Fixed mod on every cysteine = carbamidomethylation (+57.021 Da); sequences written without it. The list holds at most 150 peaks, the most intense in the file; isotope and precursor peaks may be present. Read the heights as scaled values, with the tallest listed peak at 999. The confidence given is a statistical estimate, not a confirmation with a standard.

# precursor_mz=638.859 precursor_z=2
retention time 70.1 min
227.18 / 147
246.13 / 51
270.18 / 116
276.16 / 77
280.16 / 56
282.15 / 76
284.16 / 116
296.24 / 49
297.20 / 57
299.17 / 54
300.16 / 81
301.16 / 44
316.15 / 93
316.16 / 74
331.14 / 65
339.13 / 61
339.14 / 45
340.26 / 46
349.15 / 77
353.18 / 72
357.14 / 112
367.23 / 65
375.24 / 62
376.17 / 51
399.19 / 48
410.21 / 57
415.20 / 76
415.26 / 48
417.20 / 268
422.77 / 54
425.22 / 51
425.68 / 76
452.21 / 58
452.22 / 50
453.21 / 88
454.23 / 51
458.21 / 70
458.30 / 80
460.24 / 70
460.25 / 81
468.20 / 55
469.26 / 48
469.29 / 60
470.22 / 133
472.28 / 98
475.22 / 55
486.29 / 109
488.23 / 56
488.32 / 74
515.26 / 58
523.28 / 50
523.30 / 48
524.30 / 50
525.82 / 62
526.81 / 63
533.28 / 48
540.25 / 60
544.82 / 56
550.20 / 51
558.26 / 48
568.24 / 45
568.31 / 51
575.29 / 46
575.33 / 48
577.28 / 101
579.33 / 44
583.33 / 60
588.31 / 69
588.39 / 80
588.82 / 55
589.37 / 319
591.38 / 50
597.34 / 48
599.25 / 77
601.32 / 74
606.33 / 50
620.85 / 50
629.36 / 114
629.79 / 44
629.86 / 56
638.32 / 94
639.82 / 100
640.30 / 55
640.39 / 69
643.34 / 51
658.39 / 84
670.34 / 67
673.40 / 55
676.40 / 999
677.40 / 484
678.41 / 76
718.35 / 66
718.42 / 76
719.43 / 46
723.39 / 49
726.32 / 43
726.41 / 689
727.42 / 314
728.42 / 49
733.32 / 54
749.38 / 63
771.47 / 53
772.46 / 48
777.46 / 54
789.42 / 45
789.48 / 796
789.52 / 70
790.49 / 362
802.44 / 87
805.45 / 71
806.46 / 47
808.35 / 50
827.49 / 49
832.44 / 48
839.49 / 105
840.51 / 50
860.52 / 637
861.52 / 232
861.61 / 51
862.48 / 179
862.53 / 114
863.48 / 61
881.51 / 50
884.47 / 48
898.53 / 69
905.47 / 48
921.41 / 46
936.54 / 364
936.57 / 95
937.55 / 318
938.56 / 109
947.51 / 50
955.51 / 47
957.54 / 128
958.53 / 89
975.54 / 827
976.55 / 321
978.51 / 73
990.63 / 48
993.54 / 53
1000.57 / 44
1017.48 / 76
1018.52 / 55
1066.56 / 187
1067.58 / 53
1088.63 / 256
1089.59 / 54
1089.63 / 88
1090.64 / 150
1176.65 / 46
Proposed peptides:
- TSIDALSTLLSR - 50%
- TSIDALSTLISR - 50%
Mass alone cannot separate the I and L versions.
Annotated peaks (top candidate):
375.24	y3
488.32	y4
589.37	y5
676.40	y6
789.48	y7
860.52	y8
975.54	y9
1088.63	y10
544.82	y10²⁺
417.20	b4
488.23	b5
601.32	b6
658.39	y6-H2O
771.47	y7-H2O
772.46	y7-NH3
957.54	y9-H2O
958.53	y9-NH3
579.33	y11-H2O²⁺
284.16	b3-H2O
399.19	b4-H2O
470.22	b5-H2O
670.34	b7-H2O
884.47	b9-H2O
460.24	a5
316.15	SID internal
415.26	LSTL internal
677.40	y6 iso1
678.41	y6 iso2
790.49	y7 iso1
976.55	y9 iso1
1089.63	y10 iso1

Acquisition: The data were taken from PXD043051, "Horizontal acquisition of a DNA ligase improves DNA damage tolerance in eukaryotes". Source organism: Adineta vaga. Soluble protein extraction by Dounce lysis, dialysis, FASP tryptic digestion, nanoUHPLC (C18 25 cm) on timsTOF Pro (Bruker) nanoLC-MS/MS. Sample conditions: material: whole animal soluble protein extract. Proteolytic enzyme: trypsin. Data acquired on timsTOF Pro.